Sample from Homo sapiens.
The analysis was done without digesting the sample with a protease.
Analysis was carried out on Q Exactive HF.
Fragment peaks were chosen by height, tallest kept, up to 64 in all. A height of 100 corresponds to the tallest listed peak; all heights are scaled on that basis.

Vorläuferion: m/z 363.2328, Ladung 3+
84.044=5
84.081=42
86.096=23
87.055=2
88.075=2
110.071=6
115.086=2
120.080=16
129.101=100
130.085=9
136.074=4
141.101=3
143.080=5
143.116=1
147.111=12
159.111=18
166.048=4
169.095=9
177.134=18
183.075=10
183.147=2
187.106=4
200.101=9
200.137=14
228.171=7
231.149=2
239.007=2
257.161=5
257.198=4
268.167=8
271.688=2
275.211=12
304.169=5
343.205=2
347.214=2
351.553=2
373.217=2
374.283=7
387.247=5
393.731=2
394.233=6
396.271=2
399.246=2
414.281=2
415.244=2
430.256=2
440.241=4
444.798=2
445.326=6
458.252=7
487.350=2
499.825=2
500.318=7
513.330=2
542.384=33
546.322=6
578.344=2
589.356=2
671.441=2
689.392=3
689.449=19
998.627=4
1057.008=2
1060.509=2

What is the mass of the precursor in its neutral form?
A neutral mass of 1086.677 Da follows from (m/z − 1.00728) × 3.

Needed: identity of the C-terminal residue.
The residue is lysine (K).

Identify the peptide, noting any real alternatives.
1. AQAKFPAVKK: almost certain

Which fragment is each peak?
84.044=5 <imm. Q-NH3>
84.081=42 <imm. K-NH3>
86.096=23 <?>
87.055=2 <?>
88.075=2 <?>
110.071=6 <?>
115.086=2 <?>
120.080=16 <imm. F>
129.101=100 <?>
130.085=9 <y1-NH3>
136.074=4 <?>
141.101=3 <?>
143.080=5 <?>
143.116=1 <?>
147.111=12 <y1>
159.111=18 <?>
166.048=4 <?>
169.095=9 <?>
177.134=18 <?>
183.075=10 <b2-NH3>
183.147=2 <?>
187.106=4 <?>
200.101=9 <b2>
200.137=14 <?>
228.171=7 <?>
231.149=2 <?>
239.007=2 <?>
257.161=5 <?>
257.198=4 <y2-H2O>
268.167=8 <int PAV>
271.688=2 <y5++>
275.211=12 <y2>
304.169=5 <?>
343.205=2 <?>
347.214=2 <int AKF>
351.553=2 <?>
373.217=2 <?>
374.283=7 <y3>
387.247=5 <?>
393.731=2 <?>
394.233=6 <?>
396.271=2 <int PAVK>
399.246=2 <b4>
414.281=2 <?>
415.244=2 <int FPAV>
430.256=2 <?>
440.241=4 <?>
444.798=2 <y8++>
445.326=6 <y4>
458.252=7 <?>
487.350=2 <?>
499.825=2 <?>
500.318=7 <y9-NH3++>
513.330=2 <?>
542.384=33 <y5>
546.322=6 <b5>
578.344=2 <?>
589.356=2 <?>
671.441=2 <?>
689.392=3 <?>
689.449=19 <y6>
998.627=4 <?>
1057.008=2 <?>
1060.509=2 <?>

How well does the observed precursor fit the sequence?
Since the calculated m/z is 363.2256, the error works out to +19.8 ppm.

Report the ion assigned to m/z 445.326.
At m/z 445.326 the ion is y4, which denotes the last 4 residues (AVKK), charge 1+.

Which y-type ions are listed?
y1, y2, y3, y4, y5, y6 and y8.

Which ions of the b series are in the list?
b2, b4 and b5.